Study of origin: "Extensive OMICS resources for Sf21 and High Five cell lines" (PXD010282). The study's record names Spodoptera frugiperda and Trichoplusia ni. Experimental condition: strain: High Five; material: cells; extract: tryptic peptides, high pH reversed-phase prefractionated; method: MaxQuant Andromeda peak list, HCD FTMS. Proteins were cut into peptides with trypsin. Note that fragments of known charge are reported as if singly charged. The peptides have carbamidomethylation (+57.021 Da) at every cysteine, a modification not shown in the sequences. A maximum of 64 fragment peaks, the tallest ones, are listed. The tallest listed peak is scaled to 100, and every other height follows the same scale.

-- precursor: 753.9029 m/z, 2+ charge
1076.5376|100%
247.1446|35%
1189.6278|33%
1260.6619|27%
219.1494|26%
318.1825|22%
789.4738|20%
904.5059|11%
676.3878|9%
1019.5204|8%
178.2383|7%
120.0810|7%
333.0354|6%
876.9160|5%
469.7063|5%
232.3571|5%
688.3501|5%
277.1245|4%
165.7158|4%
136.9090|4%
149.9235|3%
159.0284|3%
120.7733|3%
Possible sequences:
- VFAIGDDLGSLMLR	near certain
PTMs: none
Precursor error: +0.0 ppm
Explained intensity: 85%
Bond coverage: 7 of 13
Neutral mass: 1505.791 Da
Matched peaks: imm F 120.08, a2+ 219.15, b2+ 247.14, b3+ 318.18, y6+ 676.39, y7+ 789.47, y8+ 904.51, y9+ 1019.52, y10+ 1076.54, y11+ 1189.63, y12+ 1260.66